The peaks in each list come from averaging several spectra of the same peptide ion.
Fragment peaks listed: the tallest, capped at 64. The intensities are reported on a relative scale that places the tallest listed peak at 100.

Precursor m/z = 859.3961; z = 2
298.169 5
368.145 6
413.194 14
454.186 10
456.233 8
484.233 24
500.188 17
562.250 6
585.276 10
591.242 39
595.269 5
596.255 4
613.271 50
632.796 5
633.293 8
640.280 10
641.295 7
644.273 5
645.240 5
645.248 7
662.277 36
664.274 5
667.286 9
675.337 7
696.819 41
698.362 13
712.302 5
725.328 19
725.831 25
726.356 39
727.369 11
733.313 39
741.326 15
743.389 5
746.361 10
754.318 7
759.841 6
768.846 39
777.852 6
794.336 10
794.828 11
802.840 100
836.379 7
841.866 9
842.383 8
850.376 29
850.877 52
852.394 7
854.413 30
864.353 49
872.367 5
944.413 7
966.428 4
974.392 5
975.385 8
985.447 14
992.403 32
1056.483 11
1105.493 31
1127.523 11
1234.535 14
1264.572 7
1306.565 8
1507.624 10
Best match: LPSDAELQMAAHQGSY, probability 0.99
Mods: none
Molecular formula: C73H112N20O26S
Calculated monoisotopic mass: 1716.7777 Da
Explained intensity: 85%
Bond coverage: 15 of 15
Interpreted peaks:
- 802.840: y15^2+
- 850.877: prec-NH3^2+
- 613.271: b6
- 864.353: y8
- 696.819: b13^2+
- 726.356: b7
- 733.313: y7
- 768.846: b15^2+
- 591.242: y5
- 662.277: y6
- 992.403: y9
- 1105.493: y10
- 854.413: b8
- 850.376: prec-H2O^2+
- 725.831: b14^2+ 13C
- 484.233: b5
- 725.328: b14^2+
- 500.188: int PSDAE
- 1234.535: y11
- 985.447: b9
- 413.194: b4
- 698.362: a7
- 1127.523: b11
- 794.828: y15-NH3^2+ 13C
- 1056.483: b10
- 727.369: b7 13C
- 454.186: y4
- 585.276: a6
- 794.336: y15-NH3^2+
- 1507.624: y14
- 975.385: y9-NH3
- 456.233: a5
- 754.318: y14^2+
- 1264.572: b12
- 645.248: y6-NH3
- 759.841: b15-H2O^2+
- 298.169: b3
- 644.273: y6-H2O
- 595.269: b6-H2O
- 632.796: b12^2+
- 974.392: y9-H2O

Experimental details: Species of origin: Zea mays. The fragmentation method was CID.